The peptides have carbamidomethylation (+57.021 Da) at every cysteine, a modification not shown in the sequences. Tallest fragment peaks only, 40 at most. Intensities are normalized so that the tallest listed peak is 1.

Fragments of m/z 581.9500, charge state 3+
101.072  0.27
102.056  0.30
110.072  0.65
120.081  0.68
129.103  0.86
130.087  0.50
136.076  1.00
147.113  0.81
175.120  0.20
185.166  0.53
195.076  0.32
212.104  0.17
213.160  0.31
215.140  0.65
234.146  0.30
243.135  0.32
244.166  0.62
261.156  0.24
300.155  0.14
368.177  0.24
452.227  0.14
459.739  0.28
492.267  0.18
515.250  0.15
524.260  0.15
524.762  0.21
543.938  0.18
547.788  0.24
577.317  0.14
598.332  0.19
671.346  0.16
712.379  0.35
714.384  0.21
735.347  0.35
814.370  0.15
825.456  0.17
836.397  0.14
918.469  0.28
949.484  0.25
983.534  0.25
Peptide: NPEEYQGTLNSHLNK
Est. probability: 0.99
Chemical formula: C74H114N22O27
Monoisotopic mass: 1742.8224 Da
Precursor mass error: +3.3 ppm
Matched intensity: 51%
Organism: Homo sapiens
Order taken from the database: E3-Q6, G7-T8, S11-L13
Annotation: [(136.076, "imm Y"), (129.103, "y1-H2O"), (147.113, "y1"), (110.072, "imm H"), (130.087, "y1-NH3"), (712.379, "y6"), (195.076, "b2-NH3"), (102.056, "imm E"), (101.072, "imm Q"), (983.534, "y9"), (261.156, "y2"), (547.788, "y10-NH3++"), (598.332, "y5"), (543.938, "y14+++"), (492.267, "y9++"), (212.104, "b2"), (825.456, "y7"), (452.227, "LNSH internal")]

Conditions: Organism: Homo sapiens. Experimental condition: material: cells; extract: HLA class I bound peptides (immunoprecipitation); fraction: SCX fraction 2. The experiment used HCD for fragmentation.